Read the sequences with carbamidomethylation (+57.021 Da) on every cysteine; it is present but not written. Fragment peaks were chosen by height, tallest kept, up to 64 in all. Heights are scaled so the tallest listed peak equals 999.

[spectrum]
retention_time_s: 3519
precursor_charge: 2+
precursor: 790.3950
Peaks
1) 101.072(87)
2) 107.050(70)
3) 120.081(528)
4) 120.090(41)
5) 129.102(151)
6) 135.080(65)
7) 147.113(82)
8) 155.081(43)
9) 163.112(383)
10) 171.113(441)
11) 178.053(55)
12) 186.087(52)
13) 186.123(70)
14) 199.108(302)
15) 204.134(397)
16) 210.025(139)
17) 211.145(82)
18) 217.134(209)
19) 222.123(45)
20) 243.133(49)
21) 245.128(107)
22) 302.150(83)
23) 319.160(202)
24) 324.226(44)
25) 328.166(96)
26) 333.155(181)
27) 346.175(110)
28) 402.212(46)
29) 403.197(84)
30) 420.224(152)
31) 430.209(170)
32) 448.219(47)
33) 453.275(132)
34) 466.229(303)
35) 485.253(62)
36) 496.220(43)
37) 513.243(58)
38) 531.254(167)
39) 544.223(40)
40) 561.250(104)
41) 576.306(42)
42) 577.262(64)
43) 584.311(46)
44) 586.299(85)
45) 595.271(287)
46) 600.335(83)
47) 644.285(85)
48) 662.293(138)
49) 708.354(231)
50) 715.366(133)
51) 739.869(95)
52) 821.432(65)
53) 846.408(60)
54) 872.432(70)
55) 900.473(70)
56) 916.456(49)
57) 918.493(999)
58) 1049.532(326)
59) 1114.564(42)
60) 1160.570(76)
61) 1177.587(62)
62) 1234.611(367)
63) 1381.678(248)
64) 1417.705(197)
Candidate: TPFGQMPLLEFDGK
ID confidence: 0.99
Formula: C73H110N16O21S
Precursor error: +0.1 ppm
Bond coverage: 13 of 13
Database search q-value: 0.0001
Assigned peaks:
mz,ion
101.07,Imm-Q
120.08,Imm-F
129.10,y1-H2O
147.11,y1
171.11,a2
186.09,GQ internal
186.12,y2-H2O
199.11,b2
204.13,y2
211.15,PL internal
217.13,PF-CO internal
243.13,LE internal
245.13,PF internal
302.15,PFG internal
319.16,y3
324.23,PLL internal
328.17,b3-H2O
333.16,FGQ internal
346.18,b3
403.20,b4
430.21,PFGQ internal
448.22,y4-H2O
466.23,y4
513.24,b5-H2O
531.25,b5
561.25,PFGQM internal
577.26,y5-H2O
595.27,y5
600.34,PLLEF internal
644.29,b6-H2O
662.29,b6
708.35,y6
715.37,PLLEFD internal
739.87,y13++
821.43,y7
872.43,b8
900.47,y8-H2O
918.49,y8
1049.53,y9
1114.56,b10
1160.57,y10-NH3
1177.59,y10
1234.61,y11
1381.68,y12

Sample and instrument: enzyme=trypsin. Instrument: Q Exactive (fragmentation by HCD).